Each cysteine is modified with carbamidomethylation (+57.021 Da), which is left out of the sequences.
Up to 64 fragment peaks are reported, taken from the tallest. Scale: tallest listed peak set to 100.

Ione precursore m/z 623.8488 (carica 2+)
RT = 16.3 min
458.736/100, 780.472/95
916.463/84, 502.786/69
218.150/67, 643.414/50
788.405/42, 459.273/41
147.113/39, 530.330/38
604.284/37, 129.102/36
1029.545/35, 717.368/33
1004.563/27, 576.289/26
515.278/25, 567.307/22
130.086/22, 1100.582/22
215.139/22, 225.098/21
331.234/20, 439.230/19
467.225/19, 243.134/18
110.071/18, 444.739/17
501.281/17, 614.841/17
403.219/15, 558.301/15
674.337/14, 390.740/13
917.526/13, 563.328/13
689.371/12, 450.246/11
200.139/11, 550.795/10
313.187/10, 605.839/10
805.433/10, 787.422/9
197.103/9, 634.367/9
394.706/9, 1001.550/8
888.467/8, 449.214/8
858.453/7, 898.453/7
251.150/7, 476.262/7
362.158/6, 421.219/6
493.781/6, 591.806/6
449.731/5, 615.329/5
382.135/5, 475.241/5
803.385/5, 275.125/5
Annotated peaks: 147.11: y1 | 218.15: y2 | 331.23: y3 | 530.33: y5 | 643.41: y6 | 780.47: y7 | 390.74: y7^2+ | 917.53: y8 | 459.27: y8^2+ | 1004.56: y9 | 502.79: y9^2+ | 567.31: y10^2+ | 243.13: b2 | 467.23: b4 | 604.28: b5 | 717.37: b6 | 788.41: b7 | 394.71: b7^2+ | 916.46: b8 | 458.74: b8^2+ | 1029.55: b9 | 515.28: b9^2+ | 1100.58: b10 | 550.80: b10^2+ | 129.10: y1-H2O | 130.09: y1-NH3 | 200.14: y2-H2O | 493.78: y9-H2O^2+ | 558.30: y10-H2O^2+ | 449.21: b4-H2O | 898.45: b8-H2O | 449.73: b8-H2O^2+ | 215.14: a2 | 439.23: a4 | 576.29: a5 | 689.37: a6 | 888.47: a8 | 1001.55: a9 | 614.84: precursor-H2O^2+ | 197.10: internal-SH-CO | 225.10: internal-SH | 251.15: internal-HL | 275.13: internal-HH | 313.19: internal-LAQ | 362.16: internal-SHH | 450.25: internal-HLAQ | 475.24: internal-SHHL | 110.07: imm H
ID: LESHHLAQIAK - 99%
Modified residues: none | Precursor error: +0.1 ppm | Share of listed intensity explained: 89% | Backbone bonds with an ion: 10 of 10 | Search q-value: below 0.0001 | Measured neutral mass: 1245.683 Da | Stretches of unproven order: none

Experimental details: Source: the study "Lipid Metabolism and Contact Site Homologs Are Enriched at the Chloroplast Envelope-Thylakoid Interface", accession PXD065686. Source species: Lathyrus oleraceus. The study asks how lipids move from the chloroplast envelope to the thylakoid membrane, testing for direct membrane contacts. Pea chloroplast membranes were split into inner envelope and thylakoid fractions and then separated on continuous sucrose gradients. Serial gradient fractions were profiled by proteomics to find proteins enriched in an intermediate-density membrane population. Sample conditions: material: chloroplast membrane fraction; extract: sucrose gradient membrane fraction, in-gel tryptic digest. The digesting enzyme was trypsin. Data were collected on Orbitrap Eclipse.